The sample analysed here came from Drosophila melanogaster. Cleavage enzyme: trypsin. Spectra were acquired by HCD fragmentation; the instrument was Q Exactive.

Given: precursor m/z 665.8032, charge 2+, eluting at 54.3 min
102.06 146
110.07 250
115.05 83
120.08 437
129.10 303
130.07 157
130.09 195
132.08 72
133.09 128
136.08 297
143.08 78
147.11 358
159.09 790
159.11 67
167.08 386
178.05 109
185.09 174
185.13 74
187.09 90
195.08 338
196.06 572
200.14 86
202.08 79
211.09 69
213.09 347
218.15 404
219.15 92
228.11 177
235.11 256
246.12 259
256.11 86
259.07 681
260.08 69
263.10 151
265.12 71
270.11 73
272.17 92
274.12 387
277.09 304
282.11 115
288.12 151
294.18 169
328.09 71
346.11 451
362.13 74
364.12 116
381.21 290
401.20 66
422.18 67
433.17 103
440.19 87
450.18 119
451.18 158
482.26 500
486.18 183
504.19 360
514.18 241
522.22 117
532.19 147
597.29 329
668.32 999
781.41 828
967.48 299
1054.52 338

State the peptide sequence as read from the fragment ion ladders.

Charge 2+ and m/z 665.8032 put the neutral mass of the precursor at 1329.592 Da.

For the y series, read from the C-terminus and start from water plus a proton (19.018):
y1 147.11: +128.09 = K
y2 218.15: +71.04 = A
y3 381.21: +163.06 = Y
y4 482.26: +101.05 = T
y5 597.29: +115.03 = D
y6 668.32: +71.03 = A
y7 781.41: +113.09 = L/I
y9 1054.52: +273.11 = a mass that would fit S + W
How far from the last y ion to MH+? 276.08 = a mass that would fit E + M(+15.99)

b series (read from the N-terminus; start 1.007, a proton):
b2 277.09: +276.08 = a mass that would fit E + M(+15.99)
b3 364.12: +87.03 = S

From b 364.12, y 781.41 and the neutral mass: 186.08 = W

Reading, N- to C-terminus: [gap 276.08]SWLADTYAK (unresolved stretches are given as masses). Each L may be isoleucine.

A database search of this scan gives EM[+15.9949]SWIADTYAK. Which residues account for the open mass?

276.08 = EM[+15.9949] (calculated 276.078)
The whole peptide comes to 1329.591 Da, against 1329.592 measured.

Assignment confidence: 99%
Peak identities:
* 102.06 = a1
* 129.10 = y1-H2O
* 130.09 = y1-NH3
* 136.08 = imm(Y)
* 147.11 = y1
* 159.09 = imm(W)
* 185.13 = internal IA
* 200.14 = y2-H2O
* 213.09 = b2-CH4SO
* 218.15 = y2
* 235.11 = internal YA
* 246.12 = internal SW-CO
* 256.11 = internal SW-H2O
* 259.07 = b2-H2O
* 265.12 = internal TY
* 270.11 = internal ADT-H2O
* 274.12 = internal SW
* 277.09 = b2
* 288.12 = internal ADT
* 346.11 = b3-H2O
* 364.12 = b3
* 381.21 = y3
* 401.20 = internal IADT
* 451.18 = internal ADTY
* 482.26 = y4
* 532.19 = b4-H2O
* 597.29 = y5
* 668.32 = y6
* 781.41 = y7
* 1054.52 = y9